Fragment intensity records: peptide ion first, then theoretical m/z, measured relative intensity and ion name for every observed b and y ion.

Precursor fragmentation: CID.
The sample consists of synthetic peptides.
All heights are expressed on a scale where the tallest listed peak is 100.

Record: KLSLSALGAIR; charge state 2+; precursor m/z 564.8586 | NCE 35
175.119 [3%] [y1]  242.186 [9%] [b2]  265.171 [1%] [b5(2+)]  265.176 [1%] [y5(2+)]  288.203 [3%] [y2]  329.218 [3%] [b3]  344.211 [1%] [y7(2+)]  357.231 [1%] [b7(2+)]  359.240 [3%] [y3]  400.753 [1%] [y8(2+)]
416.262 [21%] [y4]  442.302 [8%] [b4]  444.269 [1%] [y9(2+)]  500.811 [1%] [y10(2+)]  529.334 [20%] [b5]  529.346 [20%] [y5]  600.372 [24%] [b6]  600.383 [24%] [y6]  687.415 [48%] [y7]  713.456 [8%] [b7]
770.477 [2%] [b8]  800.499 [18%] [y8]  841.514 [3%] [b9]  887.531 [100%] [y9]  954.598 [6%] [b10]  1000.615 [48%] [y10]

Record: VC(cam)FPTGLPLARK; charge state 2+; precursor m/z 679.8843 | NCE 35
260.106 [15%] [b2]  303.214 [1%] [y2]  349.240 [1%] [y6(2+)]  374.251 [2%] [y3]  377.750 [1%] [y7(2+)]  407.175 [11%] [b3]  428.274 [2%] [y8(2+)]  476.801 [16%] [y9(2+)]  487.335 [2%] [y4]  504.228 [1%] [b4]
550.335 [69%] [y10(2+)]  584.388 [45%] [y5]  605.275 [1%] [b5]  606.832 [1%] [b11(2+)]  630.350 [17%] [y11(2+)]  662.297 [6%] [b6]  697.472 [4%] [y6]  754.493 [13%] [y7]  775.381 [10%] [b7]  855.541 [8%] [y8]
872.433 [1%] [b8]  952.594 [100%] [y9]  985.518 [1%] [b9]  1056.555 [1%] [b10]  1099.662 [26%] [y10]  1212.656 [4%] [b11]  1259.693 [1%] [y11]

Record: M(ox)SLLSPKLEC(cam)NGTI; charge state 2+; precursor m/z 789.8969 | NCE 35
233.150 [1%] [y2]  235.075 [10%] [b2]  290.171 [2%] [y3]  348.159 [40%] [b3]  387.215 [1%] [b7(2+)]  404.214 [3%] [y4]  461.243 [35%] [b4]  467.737 [1%] [y8(2+)]  508.278 [1%] [b9(2+)]  516.263 [1%] [y9(2+)]
548.275 [33%] [b5]  559.779 [2%] [y10(2+)]  564.245 [13%] [y5]  588.294 [3%] [b10(2+)]  616.321 [2%] [y11(2+)]  645.315 [11%] [b11(2+)]  645.328 [11%] [b6]  672.863 [9%] [y12(2+)]  673.826 [26%] [b12(2+)]  693.287 [12%] [y6]
724.350 [100%] [b13(2+)]  773.423 [11%] [b7]  806.371 [2%] [y7]  886.507 [15%] [b8]  934.466 [4%] [y8]  1015.549 [31%] [b9]  1031.519 [89%] [y9]  1118.551 [85%] [y10]  1175.580 [12%] [b10]  1231.635 [35%] [y11]
1289.623 [5%] [b11]  1344.719 [5%] [y12]  1346.644 [7%] [b12]  1431.751 [1%] [y13]  1447.692 [1%] [b13]

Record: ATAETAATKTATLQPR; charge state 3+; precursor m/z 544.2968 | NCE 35
173.092 [8%] [b2]  175.119 [1%] [y1]  200.619 [1%] [y3(2+)]  244.129 [1%] [b3]  257.161 [2%] [y4(2+)]  272.172 [14%] [y2]  307.685 [6%] [y5(2+)]  343.203 [4%] [y6(2+)]  373.172 [6%] [b4]  393.727 [3%] [y7(2+)]
400.230 [20%] [y3]  423.222 [12%] [b9(2+)]  457.775 [8%] [y8(2+)]  473.746 [27%] [b10(2+)]  474.219 [27%] [b5]  508.298 [8%] [y9(2+)]  509.264 [19%] [b11(2+)]  513.314 [15%] [y4]  543.817 [1%] [y10(2+)]  545.257 [1%] [b6]
559.788 [5%] [b12(2+)]  579.336 [15%] [y11(2+)]  614.362 [35%] [y5]  616.294 [11%] [b7]  616.330 [11%] [b13(2+)]  629.859 [22%] [y12(2+)]  680.359 [22%] [b14(2+)]  685.399 [24%] [y6]  694.381 [19%] [y13(2+)]  717.341 [6%] [b8]
729.899 [100%] [y14(2+)]  780.423 [4%] [y15(2+)]  786.447 [15%] [y7]  845.436 [4%] [b9]  914.542 [1%] [y8]  946.484 [4%] [b10]  1017.521 [5%] [b11]  1086.627 [1%] [y10]  1118.569 [1%] [b12]

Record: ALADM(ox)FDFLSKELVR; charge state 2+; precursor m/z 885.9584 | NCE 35
256.166 [1%] [b3]  274.187 [4%] [y2]  371.193 [4%] [b4]  387.271 [18%] [y3]  422.766 [1%] [y7(2+)]  516.314 [30%] [y4]  518.228 [5%] [b5]  553.814 [2%] [y9(2+)]  627.348 [11%] [y10(2+)]  628.305 [2%] [b11(2+)]
644.409 [26%] [y5]  665.296 [5%] [b6]  700.866 [80%] [y11(2+)]  731.441 [75%] [y6]  749.368 [7%] [b13(2+)]  758.379 [25%] [y12(2+)]  780.323 [22%] [b7]  793.898 [79%] [y13(2+)]  798.903 [2%] [b14(2+)]  844.525 [64%] [y7]
850.440 [13%] [y14(2+)]  927.392 [8%] [b8]  991.594 [100%] [y8]  1040.476 [8%] [b9]  1106.620 [56%] [y9]  1127.508 [4%] [b10]  1253.689 [46%] [y10]  1255.603 [6%] [b11]  1384.645 [10%] [b12]  1400.724 [7%] [y11]
1497.729 [5%] [b13]  1515.751 [7%] [y12]  1586.788 [5%] [y13]  1596.798 [9%] [b14]

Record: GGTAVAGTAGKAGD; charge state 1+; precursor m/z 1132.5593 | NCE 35
386.203 [1%] [b5]  390.198 [1%] [y4]  447.220 [9%] [y5]  457.241 [1%] [b6]  514.262 [3%] [b7]  518.257 [4%] [y6]  615.310 [2%] [b8]  619.305 [3%] [y7]  676.326 [19%] [y8]  686.347 [7%] [b9]
743.368 [3%] [b10]  747.363 [24%] [y9]  846.432 [8%] [y10]  871.463 [18%] [b11]  917.469 [6%] [y11]  942.500 [100%] [b12]  999.522 [32%] [b13]  1018.516 [8%] [y12]  1075.538 [1%] [y13]

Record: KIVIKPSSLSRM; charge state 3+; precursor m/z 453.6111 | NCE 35
150.058 [1%] [y1]  171.131 [1%] [b3(2+)]  197.099 [6%] [y3(2+)]  242.186 [4%] [b2]  291.721 [1%] [b5(2+)]  297.157 [1%] [y5(2+)]  306.159 [1%] [y2]  340.247 [1%] [b6(2+)]  341.255 [2%] [b3]  383.763 [1%] [b7(2+)]
389.200 [8%] [y7(2+)]  393.191 [2%] [y3]  427.279 [3%] [b8(2+)]  453.247 [1%] [y8(2+)]  454.339 [1%] [b4]  483.821 [1%] [b9(2+)]  506.276 [3%] [y4]  509.789 [11%] [y9(2+)]  527.337 [1%] [b10(2+)]  559.324 [78%] [y10(2+)]
582.434 [2%] [b5]  593.308 [3%] [y5]  605.388 [4%] [b11(2+)]  615.866 [100%] [y11(2+)]  679.487 [1%] [b6]  680.340 [3%] [y6]  766.519 [1%] [b7]  777.392 [18%] [y7]  853.551 [1%] [b8]  905.487 [1%] [y8]
1018.571 [1%] [y9]

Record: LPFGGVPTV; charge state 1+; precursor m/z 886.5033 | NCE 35
316.187 [9%] [y3]  358.213 [1%] [b3]  415.234 [2%] [b4]  415.255 [2%] [y4]  472.255 [5%] [b5]  472.277 [5%] [y5]  529.298 [1%] [y6]  571.324 [100%] [b6]  668.377 [2%] [b7]  676.366 [2%] [y7]
769.424 [5%] [b8]  773.419 [4%] [y8]

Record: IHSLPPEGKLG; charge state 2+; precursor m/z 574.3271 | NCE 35
189.123 [3%] [y2]  251.150 [48%] [b2]  252.145 [5%] [y5(2+)]  317.218 [2%] [y3]  323.190 [1%] [b6(2+)]  338.182 [14%] [b3]  349.198 [1%] [y7(2+)]  374.240 [9%] [y4]  416.222 [1%] [b8(2+)]  449.256 [1%] [y9(2+)]
451.266 [27%] [b4]  480.269 [14%] [b9(2+)]  503.282 [3%] [y5]  517.785 [28%] [y10(2+)]  536.811 [42%] [b10(2+)]  548.319 [6%] [b5]  600.335 [6%] [y6]  645.372 [1%] [b6]  697.388 [100%] [y7]  774.414 [12%] [b7]
810.472 [16%] [y8]  831.436 [6%] [b8]  897.504 [68%] [y9]  959.531 [9%] [b9]  1034.563 [1%] [y10]

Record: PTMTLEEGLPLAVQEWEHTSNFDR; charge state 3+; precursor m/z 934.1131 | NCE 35
276.132 [1%] [y4(2+)]  290.146 [1%] [y2]  319.648 [1%] [y5(2+)]  330.148 [1%] [b3]  370.172 [1%] [y6(2+)]  431.196 [6%] [b4]  437.214 [1%] [y3]  438.702 [1%] [y7(2+)]  503.223 [2%] [y8(2+)]  544.280 [5%] [b5]
551.257 [2%] [y4]  596.263 [2%] [y9(2+)]  638.289 [6%] [y5]  660.784 [1%] [y10(2+)]  673.323 [7%] [b6]  724.813 [1%] [y11(2+)]  739.337 [7%] [y6]  774.347 [7%] [y12(2+)]  802.365 [13%] [b7]  809.866 [5%] [y13(2+)]
859.387 [9%] [b8]  866.408 [4%] [y14(2+)]  876.396 [6%] [y7]  914.934 [100%] [y15(2+)]  972.471 [12%] [b9]  999.987 [78%] [y17(2+)]  1005.438 [4%] [y8]  1031.501 [3%] [b18(2+)]  1064.508 [50%] [y18(2+)]  1069.523 [1%] [b10]
1125.541 [1%] [b20(2+)]  1129.030 [84%] [y19(2+)]  1182.562 [3%] [b21(2+)]  1182.608 [3%] [b11]  1185.572 [40%] [y20(2+)]  1191.518 [6%] [y9]  1236.095 [38%] [y21(2+)]  1253.645 [2%] [b12]  1313.610 [7%] [b23(2+)]  1320.560 [4%] [y10]
1352.713 [8%] [b13]  1448.619 [8%] [y11]  1480.772 [2%] [b14]  1547.687 [2%] [y12]  1609.814 [1%] [b15]  1618.724 [1%] [y13]  1795.894 [1%] [b16]  1828.861 [2%] [y15]

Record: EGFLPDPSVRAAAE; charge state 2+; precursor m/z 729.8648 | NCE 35
219.098 [1%] [y2]  290.135 [1%] [y3]  334.140 [16%] [b3]  352.190 [1%] [y7(2+)]  361.172 [1%] [y4]  447.224 [10%] [b4]  458.230 [1%] [y9(2+)]  506.757 [23%] [y10(2+)]  517.273 [6%] [y5]  544.277 [1%] [b5]
549.783 [1%] [b10(2+)]  563.299 [11%] [y11(2+)]  585.301 [1%] [b11(2+)]  616.341 [1%] [y6]  620.820 [10%] [b12(2+)]  636.833 [1%] [y12(2+)]  656.338 [20%] [b13(2+)]  659.304 [8%] [b6]  665.344 [1%] [y13(2+)]  703.373 [1%] [y7]
756.356 [1%] [b7]  800.426 [35%] [y8]  843.388 [1%] [b8]  915.453 [4%] [y9]  942.457 [3%] [b9]  1012.506 [100%] [y10]  1098.558 [1%] [b10]  1125.590 [5%] [y11]  1169.595 [1%] [b11]  1240.632 [4%] [b12]
1272.658 [1%] [y12]  1311.669 [1%] [b13]  1329.680 [1%] [y13]

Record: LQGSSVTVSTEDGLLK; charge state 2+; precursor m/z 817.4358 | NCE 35
242.150 [4%] [b2]  260.197 [1%] [y2]  299.171 [2%] [b3]  373.281 [1%] [y3]  386.203 [2%] [b4]  430.302 [8%] [y4]  431.729 [1%] [y8(2+)]  473.235 [1%] [b5]  481.264 [1%] [y9(2+)]  545.329 [7%] [y5]
572.304 [7%] [b6]  581.322 [1%] [y11(2+)]  668.354 [1%] [y13(2+)]  673.352 [3%] [b7]  674.372 [8%] [y6]  696.864 [2%] [y14(2+)]  760.894 [8%] [y15(2+)]  772.420 [11%] [b8]  775.420 [18%] [y7]  859.452 [1%] [b9]
862.452 [100%] [y8]  961.520 [34%] [y9]  1062.568 [95%] [y10]  1089.542 [1%] [b11]  1161.636 [21%] [y11]  1204.569 [5%] [b12]  1248.668 [19%] [y12]  1261.591 [1%] [b13]  1335.700 [7%] [y13]  1374.675 [7%] [b14]
1392.722 [56%] [y14]  1487.759 [3%] [b15]  1520.780 [1%] [y15]

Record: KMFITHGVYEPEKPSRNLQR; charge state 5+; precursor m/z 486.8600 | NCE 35
152.092 [1%] [y2(2+)]  175.119 [6%] [y1]  204.109 [1%] [b3(2+)]  229.473 [1%] [y5(3+)]  253.472 [1%] [b6(3+)]  258.484 [1%] [y6(3+)]  260.143 [1%] [b2]  272.479 [1%] [b7(3+)]  290.835 [4%] [y7(3+)]  303.178 [3%] [y2]
311.175 [1%] [b5(2+)]  333.533 [4%] [y8(3+)]  343.706 [2%] [y5(2+)]  379.705 [10%] [b6(2+)]  387.222 [4%] [y6(2+)]  407.211 [2%] [b3]  408.215 [3%] [b7(2+)]  408.898 [100%] [y10(3+)]  416.262 [3%] [y3]  435.749 [75%] [y7(2+)]
451.913 [6%] [y11(3+)]  478.236 [36%] [b12(3+)]  499.796 [16%] [y8(2+)]  520.295 [4%] [b4]  530.305 [10%] [y4]  539.281 [16%] [b9(2+)]  539.290 [16%] [y13(3+)]  553.285 [4%] [b14(3+)]  564.318 [15%] [y9(2+)]  582.296 [4%] [b15(3+)]
603.802 [21%] [b10(2+)]  603.983 [21%] [y15(3+)]  612.844 [45%] [y10(2+)]  621.343 [5%] [b5]  634.329 [2%] [b16(3+)]  637.666 [21%] [y16(3+)]  652.329 [4%] [b11(2+)]  672.344 [3%] [b17(3+)]  675.361 [25%] [y17(3+)]  677.365 [4%] [y11(2+)]
686.406 [2%] [y5]  716.850 [4%] [b12(2+)]  724.383 [22%] [y18(3+)]  758.897 [19%] [y12(2+)]  768.064 [1%] [y19(3+)]  773.438 [2%] [y6]  780.898 [1%] [b13(2+)]  808.431 [3%] [y13(2+)]  815.423 [1%] [b7]  829.424 [1%] [b14(2+)]
836.942 [7%] [y14(2+)]  870.490 [1%] [y7]  905.471 [1%] [y15(2+)]  914.492 [1%] [b8]  955.995 [1%] [y16(2+)]  998.585 [1%] [y8]  1077.555 [1%] [b9]  1206.598 [1%] [b10]  1432.693 [1%] [b12]

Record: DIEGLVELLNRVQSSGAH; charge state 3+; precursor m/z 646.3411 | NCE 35
186.087 [1%] [y4(2+)]  227.114 [1%] [y2]  229.118 [5%] [b2]  284.135 [1%] [y3]  293.633 [1%] [y6(2+)]  343.167 [1%] [y7(2+)]  358.161 [2%] [b3]  371.167 [2%] [y4]  415.182 [2%] [b4]  421.217 [5%] [y8(2+)]
458.199 [7%] [y5]  478.239 [15%] [y9(2+)]  528.266 [9%] [b5]  534.781 [13%] [y10(2+)]  586.258 [22%] [y6]  591.323 [6%] [y11(2+)]  626.848 [34%] [b11(2+)]  627.335 [45%] [b6]  655.844 [17%] [y12(2+)]  676.383 [9%] [b12(2+)]
685.326 [14%] [y7]  705.378 [26%] [y13(2+)]  740.412 [5%] [b13(2+)]  756.377 [2%] [b7]  761.920 [5%] [y14(2+)]  783.928 [3%] [b14(2+)]  790.431 [22%] [y15(2+)]  827.444 [1%] [b15(2+)]  841.427 [1%] [y8]  854.952 [100%] [y16(2+)]
855.955 [12%] [b16(2+)]  869.461 [5%] [b8]  891.473 [1%] [b17(2+)]  911.495 [1%] [y17(2+)]  955.470 [1%] [y9]  982.546 [7%] [b9]  1068.554 [1%] [y10]  1096.589 [1%] [b10]  1252.690 [2%] [b11]  1351.758 [1%] [b12]
1409.750 [1%] [y13]